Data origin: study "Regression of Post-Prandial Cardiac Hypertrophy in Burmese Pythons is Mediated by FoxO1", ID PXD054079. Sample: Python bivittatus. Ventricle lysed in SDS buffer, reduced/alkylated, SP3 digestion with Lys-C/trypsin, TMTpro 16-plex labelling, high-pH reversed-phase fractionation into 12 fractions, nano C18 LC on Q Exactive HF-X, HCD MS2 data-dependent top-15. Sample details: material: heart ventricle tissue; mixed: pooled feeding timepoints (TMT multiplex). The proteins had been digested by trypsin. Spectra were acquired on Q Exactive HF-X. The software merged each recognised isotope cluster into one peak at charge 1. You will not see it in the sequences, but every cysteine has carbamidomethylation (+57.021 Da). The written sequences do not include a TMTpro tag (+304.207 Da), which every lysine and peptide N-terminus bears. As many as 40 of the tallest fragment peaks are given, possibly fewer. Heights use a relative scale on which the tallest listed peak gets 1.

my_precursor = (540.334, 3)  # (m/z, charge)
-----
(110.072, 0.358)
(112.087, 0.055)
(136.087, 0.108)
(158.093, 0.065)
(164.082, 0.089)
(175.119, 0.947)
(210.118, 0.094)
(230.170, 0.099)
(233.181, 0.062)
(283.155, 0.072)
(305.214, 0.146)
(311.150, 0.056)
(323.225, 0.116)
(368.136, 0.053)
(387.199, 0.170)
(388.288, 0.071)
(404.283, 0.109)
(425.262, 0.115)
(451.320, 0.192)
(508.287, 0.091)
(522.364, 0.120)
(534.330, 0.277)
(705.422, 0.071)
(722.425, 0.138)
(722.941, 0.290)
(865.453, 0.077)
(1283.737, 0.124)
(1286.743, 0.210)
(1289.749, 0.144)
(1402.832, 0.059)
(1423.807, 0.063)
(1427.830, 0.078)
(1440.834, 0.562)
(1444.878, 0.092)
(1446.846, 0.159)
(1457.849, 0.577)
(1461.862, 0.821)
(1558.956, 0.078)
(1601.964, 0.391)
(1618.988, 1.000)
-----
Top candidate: KPLREPDR (85%)
Mods: only the fixed ones | Molecular formula: C59[13C]14H125N17[15N]4O19 | Calculated mass: 1617.9812 Da | Matched intensity: 38% | From protein: Mitochondrial antiviral-signaling protein isoform X1 (MAVS, A0A9F2R9R2) | Residues: 469-476 | Organism: Python bivittatus | Observed mass: 1617.980 Da | Order not fixed by the main ion series: K1-E5, P6-D7
Labelled peaks:
-----
(110.072, 0.358) "?"
(112.087, 0.055) "imm. R-NH3"
(136.087, 0.108) "?"
(158.093, 0.065) "y_1-NH3"
(164.082, 0.089) "?"
(175.119, 0.947) "y_1"
(210.118, 0.094) "?"
(230.170, 0.099) "?"
(233.181, 0.062) "?"
(283.155, 0.072) "?"
(305.214, 0.146) "tag ion"
(311.150, 0.056) "?"
(323.225, 0.116) "?"
(368.136, 0.053) "?"
(387.199, 0.170) "y_3"
(388.288, 0.071) "?"
(404.283, 0.109) "?"
(425.262, 0.115) "?"
(451.320, 0.192) "?"
(508.287, 0.091) "?"
(522.364, 0.120) "?"
(534.330, 0.277) "prec-H2O^3+"
(705.422, 0.071) "?"
(722.425, 0.138) "?"
(722.941, 0.290) "b_7^2+"
(865.453, 0.077) "y_7-NH3"
(1283.737, 0.124) "?"
(1286.743, 0.210) "?"
(1289.749, 0.144) "?"
(1402.832, 0.059) "?"
(1423.807, 0.063) "?"
(1427.830, 0.078) "b_7-NH3"
(1440.834, 0.562) "?"
(1444.878, 0.092) "b_7"
(1446.846, 0.159) "?"
(1457.849, 0.577) "?"
(1461.862, 0.821) "?"
(1558.956, 0.078) "?"
(1601.964, 0.391) "?"
(1618.988, 1.000) "prec"
-----